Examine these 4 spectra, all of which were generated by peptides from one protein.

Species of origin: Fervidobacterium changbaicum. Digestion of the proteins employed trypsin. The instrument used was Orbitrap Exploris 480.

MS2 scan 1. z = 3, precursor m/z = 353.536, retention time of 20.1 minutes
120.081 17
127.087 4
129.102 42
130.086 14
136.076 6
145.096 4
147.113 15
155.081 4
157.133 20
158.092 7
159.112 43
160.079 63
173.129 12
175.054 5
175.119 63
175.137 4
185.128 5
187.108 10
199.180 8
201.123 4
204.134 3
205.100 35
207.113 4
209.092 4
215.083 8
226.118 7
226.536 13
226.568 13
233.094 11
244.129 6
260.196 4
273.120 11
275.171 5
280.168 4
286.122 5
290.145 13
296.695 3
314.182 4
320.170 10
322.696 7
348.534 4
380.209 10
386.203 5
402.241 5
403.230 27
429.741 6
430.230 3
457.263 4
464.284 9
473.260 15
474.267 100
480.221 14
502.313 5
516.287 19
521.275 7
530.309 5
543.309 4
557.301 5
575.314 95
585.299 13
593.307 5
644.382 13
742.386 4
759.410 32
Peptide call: ISVDKNNLR 99%
Labelled peaks:
120.081 17 none
127.087 4 none
129.102 42 none
130.086 14 none
136.076 6 none
145.096 4 none
147.113 15 none
155.081 4 none
157.133 20 none
158.092 7 y1-17
159.112 43 none
160.079 63 none
173.129 12 a2
175.054 5 none
175.119 63 y1
175.137 4 none
185.128 5 none
187.108 10 none
199.180 8 none
201.123 4 b2
204.134 3 none
205.100 35 none
207.113 4 none
209.092 4 none
215.083 8 none
226.118 7 none
226.536 13 none
226.568 13 none
233.094 11 none
244.129 6 none
260.196 4 none
273.120 11 none
275.171 5 none
280.168 4 none
286.122 5 none
290.145 13 none
296.695 3 none
314.182 4 y5-17^2
320.170 10 none
322.696 7 y5^2
348.534 4 none
380.209 10 y6^2
386.203 5 b7^2
402.241 5 y3
403.230 27 none
429.741 6 y7^2
430.230 3 int. SVDK
457.263 4 none
464.284 9 none
473.260 15 y8^2
474.267 100 none
480.221 14 none
502.313 5 none
516.287 19 y4
521.275 7 none
530.309 5 none
543.309 4 b5
557.301 5 none
575.314 95 none
585.299 13 none
593.307 5 none
644.382 13 y5
742.386 4 y6-17
759.410 32 y6

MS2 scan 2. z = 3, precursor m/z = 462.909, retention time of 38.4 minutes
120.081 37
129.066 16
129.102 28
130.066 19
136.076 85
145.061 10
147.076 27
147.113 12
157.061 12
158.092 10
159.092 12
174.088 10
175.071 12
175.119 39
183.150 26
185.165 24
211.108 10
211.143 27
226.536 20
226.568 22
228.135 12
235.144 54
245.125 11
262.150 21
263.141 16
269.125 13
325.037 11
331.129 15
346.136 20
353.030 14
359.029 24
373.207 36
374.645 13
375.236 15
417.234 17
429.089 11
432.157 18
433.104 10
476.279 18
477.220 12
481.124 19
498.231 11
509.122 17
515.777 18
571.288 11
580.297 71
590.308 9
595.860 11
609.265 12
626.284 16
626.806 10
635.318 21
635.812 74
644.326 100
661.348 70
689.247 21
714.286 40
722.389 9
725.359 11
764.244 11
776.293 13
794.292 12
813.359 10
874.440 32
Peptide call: VQERPDWTISR 99%
Labelled peaks:
120.081 37 none
129.066 16 none
129.102 28 none
130.066 19 none
136.076 85 none
145.061 10 none
147.076 27 none
147.113 12 none
157.061 12 none
158.092 10 y1-17
159.092 12 Imm-W
174.088 10 none
175.071 12 none
175.119 39 y1
183.150 26 none
185.165 24 none
211.108 10 b2-17
211.143 27 none
226.536 20 none
226.568 22 none
228.135 12 b2
235.144 54 none
245.125 11 y2-17
262.150 21 y2
263.141 16 none
269.125 13 none
325.037 11 none
331.129 15 none
346.136 20 none
353.030 14 none
359.029 24 none
373.207 36 none
374.645 13 none
375.236 15 y3
417.234 17 none
429.089 11 none
432.157 18 none
433.104 10 none
476.279 18 y4
477.220 12 none
481.124 19 none
498.231 11 b8-17^2
509.122 17 none
515.777 18 y8^2
571.288 11 y9-18^2
580.297 71 y9^2
590.308 9 none
595.860 11 none
609.265 12 none
626.284 16 none
626.806 10 none
635.318 21 y10-18^2
635.812 74 y10-17^2
644.326 100 y10^2
661.348 70 none
689.247 21 none
714.286 40 none
722.389 9 none
725.359 11 b6
764.244 11 none
776.293 13 none
794.292 12 none
813.359 10 none
874.440 32 y7

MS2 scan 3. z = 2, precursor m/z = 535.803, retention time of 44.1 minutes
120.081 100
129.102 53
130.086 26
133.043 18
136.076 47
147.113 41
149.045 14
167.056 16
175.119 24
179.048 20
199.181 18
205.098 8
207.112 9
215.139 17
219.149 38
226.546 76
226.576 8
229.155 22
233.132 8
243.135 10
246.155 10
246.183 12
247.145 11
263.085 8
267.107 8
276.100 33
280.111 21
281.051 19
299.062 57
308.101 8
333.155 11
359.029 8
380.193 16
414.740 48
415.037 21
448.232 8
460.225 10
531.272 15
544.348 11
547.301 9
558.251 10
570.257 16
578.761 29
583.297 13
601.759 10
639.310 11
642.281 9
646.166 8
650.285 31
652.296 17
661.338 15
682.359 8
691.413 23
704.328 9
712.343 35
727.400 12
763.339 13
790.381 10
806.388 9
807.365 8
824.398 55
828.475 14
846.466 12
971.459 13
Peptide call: IEHFANIVK 99%
Labelled peaks:
120.081 100 Imm-F
129.102 53 y1-18
130.086 26 y1-17
133.043 18 none
136.076 47 none
147.113 41 y1
149.045 14 none
167.056 16 none
175.119 24 none
179.048 20 none
199.181 18 none
205.098 8 none
207.112 9 none
215.139 17 a2
219.149 38 none
226.546 76 none
226.576 8 none
229.155 22 y2-17
233.132 8 none
243.135 10 b2
246.155 10 none
246.183 12 y2
247.145 11 none
263.085 8 none
267.107 8 none
276.100 33 none
280.111 21 none
281.051 19 none
299.062 57 none
308.101 8 none
333.155 11 int. FAN
359.029 8 none
380.193 16 b3
414.740 48 y7^2
415.037 21 none
448.232 8 none
460.225 10 none
531.272 15 none
544.348 11 y5
547.301 9 none
558.251 10 none
570.257 16 none
578.761 29 none
583.297 13 none
601.759 10 none
639.310 11 none
642.281 9 none
646.166 8 none
650.285 31 none
652.296 17 none
661.338 15 none
682.359 8 none
691.413 23 y6
704.328 9 none
712.343 35 b6
727.400 12 none
763.339 13 none
790.381 10 none
806.388 9 none
807.365 8 none
824.398 55 none
828.475 14 y7
846.466 12 none
971.459 13 none

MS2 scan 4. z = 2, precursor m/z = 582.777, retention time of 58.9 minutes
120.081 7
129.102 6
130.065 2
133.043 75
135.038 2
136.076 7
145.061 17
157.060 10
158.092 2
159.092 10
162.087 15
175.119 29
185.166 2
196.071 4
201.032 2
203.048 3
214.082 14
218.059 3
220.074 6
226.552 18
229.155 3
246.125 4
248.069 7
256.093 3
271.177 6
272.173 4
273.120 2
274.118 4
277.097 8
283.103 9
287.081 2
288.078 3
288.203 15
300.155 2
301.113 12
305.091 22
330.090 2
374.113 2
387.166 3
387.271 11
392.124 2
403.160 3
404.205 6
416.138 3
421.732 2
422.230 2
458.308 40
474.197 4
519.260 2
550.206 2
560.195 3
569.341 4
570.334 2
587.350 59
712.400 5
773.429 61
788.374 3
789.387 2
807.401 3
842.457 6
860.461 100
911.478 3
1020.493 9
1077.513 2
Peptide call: SGC(cam)SWEAVIR 99%
Labelled peaks:
120.081 7 none
129.102 6 none
130.065 2 none
133.043 75 Imm-C(cam)
135.038 2 none
136.076 7 none
145.061 17 b2
157.060 10 none
158.092 2 y1-17
159.092 10 Imm-W
162.087 15 none
175.119 29 y1
185.166 2 none
196.071 4 none
201.032 2 none
203.048 3 none
214.082 14 none
218.059 3 int. GC(cam)
220.074 6 int. C(cam)S-28
226.552 18 none
229.155 3 none
246.125 4 int. SW-28
248.069 7 int. C(cam)S
256.093 3 none
271.177 6 y2-17
272.173 4 none
273.120 2 none
274.118 4 int. SW
277.097 8 a3
283.103 9 none
287.081 2 b3-18
288.078 3 none
288.203 15 y2
300.155 2 int. EAV
301.113 12 none
305.091 22 b3
330.090 2 none
374.113 2 b4-18
387.166 3 int. WEA
387.271 11 y3
392.124 2 b4
403.160 3 int. SWE
404.205 6 none
416.138 3 none
421.732 2 y7-18^2
422.230 2 none
458.308 40 y4
474.197 4 int. SWEA
519.260 2 none
550.206 2 none
560.195 3 b5-18
569.341 4 y5-18
570.334 2 none
587.350 59 y5
712.400 5 none
773.429 61 y6
788.374 3 none
789.387 2 none
807.401 3 none
842.457 6 y7-18
860.461 100 y7
911.478 3 none
1020.493 9 y8
1077.513 2 y9

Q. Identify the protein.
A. Isoleucine--tRNA ligase (ileS, A0ABX5QSI5).

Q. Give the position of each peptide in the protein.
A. ISVDKNNLR (407-415), VQERPDWTISR (440-450), IEHFANIVK (476-484), SGCSWEAVIR (527-536).

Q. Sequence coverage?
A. 39 out of 912 residues (4%).